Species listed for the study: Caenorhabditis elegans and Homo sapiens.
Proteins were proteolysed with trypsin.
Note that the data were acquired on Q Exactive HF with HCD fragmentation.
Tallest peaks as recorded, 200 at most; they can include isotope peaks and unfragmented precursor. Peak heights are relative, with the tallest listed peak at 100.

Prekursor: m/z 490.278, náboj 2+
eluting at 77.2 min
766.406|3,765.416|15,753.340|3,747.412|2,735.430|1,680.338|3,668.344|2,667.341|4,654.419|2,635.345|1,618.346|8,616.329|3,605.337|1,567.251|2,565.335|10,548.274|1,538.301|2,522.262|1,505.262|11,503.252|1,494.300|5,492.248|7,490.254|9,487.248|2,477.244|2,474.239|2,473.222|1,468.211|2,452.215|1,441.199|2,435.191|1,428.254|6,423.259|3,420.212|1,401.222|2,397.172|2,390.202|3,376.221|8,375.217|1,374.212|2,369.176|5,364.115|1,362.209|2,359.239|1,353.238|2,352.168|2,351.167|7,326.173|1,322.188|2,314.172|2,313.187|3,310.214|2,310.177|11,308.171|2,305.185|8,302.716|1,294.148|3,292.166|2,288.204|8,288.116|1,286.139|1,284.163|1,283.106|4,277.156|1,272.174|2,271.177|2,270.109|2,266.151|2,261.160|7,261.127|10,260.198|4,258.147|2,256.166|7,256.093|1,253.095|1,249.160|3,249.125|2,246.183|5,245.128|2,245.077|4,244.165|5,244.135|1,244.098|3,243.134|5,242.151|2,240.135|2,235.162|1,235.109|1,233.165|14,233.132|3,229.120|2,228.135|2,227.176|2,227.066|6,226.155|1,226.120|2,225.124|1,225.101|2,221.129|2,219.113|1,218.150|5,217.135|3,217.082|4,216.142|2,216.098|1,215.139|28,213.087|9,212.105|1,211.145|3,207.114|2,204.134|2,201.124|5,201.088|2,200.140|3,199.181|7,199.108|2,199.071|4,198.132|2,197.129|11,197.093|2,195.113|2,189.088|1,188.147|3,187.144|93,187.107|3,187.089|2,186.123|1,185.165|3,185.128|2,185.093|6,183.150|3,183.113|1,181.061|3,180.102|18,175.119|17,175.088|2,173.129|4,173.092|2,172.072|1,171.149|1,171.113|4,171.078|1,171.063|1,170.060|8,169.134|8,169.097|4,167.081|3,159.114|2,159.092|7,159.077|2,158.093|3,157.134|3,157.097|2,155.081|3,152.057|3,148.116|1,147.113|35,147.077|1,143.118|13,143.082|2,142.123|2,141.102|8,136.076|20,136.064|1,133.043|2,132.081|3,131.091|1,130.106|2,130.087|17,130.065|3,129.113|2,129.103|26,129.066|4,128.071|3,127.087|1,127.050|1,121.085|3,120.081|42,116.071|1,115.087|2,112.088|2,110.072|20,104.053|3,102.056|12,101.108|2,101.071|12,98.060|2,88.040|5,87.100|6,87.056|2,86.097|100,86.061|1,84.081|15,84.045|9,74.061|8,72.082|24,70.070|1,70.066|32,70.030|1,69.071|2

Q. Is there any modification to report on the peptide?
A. None to report.

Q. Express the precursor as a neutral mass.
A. Result 978.541 Da; calc: (m/z − 1.00728) × 2.

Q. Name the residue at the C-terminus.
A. Lysine (K)

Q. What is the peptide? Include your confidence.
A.
1. TLFIEASAK, secure, 99%

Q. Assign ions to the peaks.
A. {"86.097": "imm L/I", "187.144": "a2", "120.081": "imm F", "147.113": "y1", "215.139": "b2", "129.103": "y1-H2O", "180.102": "y4-NH3++", "130.087": "y1-NH3", "84.081": "imm K-NH3", "765.416": "y7", "233.165": "int. LF-CO", "102.056": "imm E", "197.129": "b2-H2O", "505.262": "y5", "84.045": "imm E-H2O", "376.221": "y4", "305.185": "y3", "618.346": "y6", "74.061": "a1", "261.160": "int. LF", "87.100": "imm L/I isotope", "218.150": "y2", "243.134": "int. IE", "201.124": "y2-NH3", "390.202": "int. FIE", "188.147": "a2 isotope", "121.085": "imm F isotope", "200.140": "y2-H2O", "159.077": "int. AS", "216.142": "b2 isotope", "101.108": "imm K", "362.209": "b3", "487.248": "y5-H2O", "201.088": "int. EA", "198.132": "b2-H2O isotope", "314.172": "int. IEA", "747.412": "y7-H2O", "173.092": "int. EA-CO", "225.124": "int. IE-H2O", "148.116": "y1 isotope", "244.135": "int. IE isotope", "131.091": "y1-NH3 isotope"}

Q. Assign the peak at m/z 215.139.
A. The identity of the m/z 215.139 peak is b2: the first 2 residues (TL), charge 1+.